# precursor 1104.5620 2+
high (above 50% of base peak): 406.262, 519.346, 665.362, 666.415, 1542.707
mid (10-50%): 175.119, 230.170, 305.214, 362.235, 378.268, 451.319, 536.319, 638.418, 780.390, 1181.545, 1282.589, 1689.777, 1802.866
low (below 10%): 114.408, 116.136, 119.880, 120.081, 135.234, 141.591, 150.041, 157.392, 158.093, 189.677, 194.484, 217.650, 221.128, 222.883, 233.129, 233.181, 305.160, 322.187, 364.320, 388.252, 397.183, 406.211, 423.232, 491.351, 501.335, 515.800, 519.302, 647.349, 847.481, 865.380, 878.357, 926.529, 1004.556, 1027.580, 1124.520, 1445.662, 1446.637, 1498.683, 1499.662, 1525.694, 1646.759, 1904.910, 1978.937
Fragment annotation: 175.119 [y1], 322.187 [y2], 423.232 [y3], 536.319 [y4], 665.362 [y5], 780.390 [y6], 1124.520 [y9], 1181.545 [y10], 1282.589 [y11], 1445.662 [y12], 1542.707 [y13], 1689.777 [y14], 1802.866 [y15], 406.262 [b1], 519.346 [b2], 666.415 [b3], 926.529 [b5], 1027.580 [b6], 158.093 [y1-NH3], 305.160 [y2-NH3], 406.211 [y3-NH3], 647.349 [y5-H2O], 1525.694 [y13-NH3], 501.335 [b2-H2O], 378.268 [a1], 491.351 [a2], 638.418 [a3], 120.081 [imm. F], 305.214 [intact tag]
Best candidate: (tmtpro)-TLFPYTGTNEDELTFR, 0.99
Modified residues: a TMTpro tag on the N-terminus
Molecular formula: C94[13C]7H151N21[15N]2O32
Monoisotopic mass: 2207.1071 Da
Precursor mass error: +1.1 ppm
Backbone bonds with an ion: 13 of 15
Source protein: CD2-associated protein (Cd2ap, Q9JLQ0)
Protein positions: 276-291
Observed mass: 2207.109 Da
Order taken from the database: T8-E10

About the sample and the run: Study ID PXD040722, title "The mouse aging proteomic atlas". Organism of origin: Mus musculus. Conditions of this sample: strain: C57BL/6J; genotype: wild type; mixed in run: ages 6, 15, 24 and 30 months. The enzyme used for digestion was trypsin. The data come from Orbitrap Fusion Lumos.